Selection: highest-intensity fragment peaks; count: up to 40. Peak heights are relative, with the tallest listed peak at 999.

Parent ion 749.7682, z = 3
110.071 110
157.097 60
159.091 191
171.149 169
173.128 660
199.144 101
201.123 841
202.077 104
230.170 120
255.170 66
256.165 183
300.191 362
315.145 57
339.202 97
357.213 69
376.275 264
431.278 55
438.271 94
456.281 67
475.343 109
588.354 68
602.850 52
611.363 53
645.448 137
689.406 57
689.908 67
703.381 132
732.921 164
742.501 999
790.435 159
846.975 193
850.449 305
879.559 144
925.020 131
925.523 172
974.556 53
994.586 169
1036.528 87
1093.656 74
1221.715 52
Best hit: TVVVGVLDSGVQVDHPGLVK[TMT6plex], 99%
Theoretical neutral mass: 2246.2837 Da
Precursor error: -0.4 ppm
Explained intensity: 83%
Bond coverage: 16 of 19
Neutral mass: 2246.283 Da
Residues whose order the peaks leave open: T1-V2, G10-V11, G17-L18
Marked peaks: 742.501 [y5], 201.123 [b2], 173.128 [a2], 300.191 [b3], 376.275 [y1], 846.975 [y14++], 256.165 [internal VVG], 925.523 [y16++ isotope], 171.149 [internal VV-CO], 994.586 [y7], 732.921 [y12++], 790.435 [y13++], 879.559 [y6], 645.448 [y4], 925.020 [y16++], 230.170 [tag ion], 110.071 [immonium H], 475.343 [y2], 199.144 [internal VV], 438.271 [b5-H2O], 1093.656 [y8], 456.281 [b5], 689.908 [y11++ isotope], 157.097 [internal VG], 689.406 [y11++], 974.556 [y17++], 611.363 [y9++], 602.850 [y9-NH3++], 1221.715 [y9]

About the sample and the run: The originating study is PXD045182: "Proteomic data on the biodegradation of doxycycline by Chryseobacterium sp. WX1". The sample analysed here came from Chryseobacterium sp. P567. Experimental condition: strain: WX1; material: cells; time: 24 h; medium: doxycycline degradation medium. The protease used was trypsin. Run on Orbitrap Exploris 480, fragmented with HCD.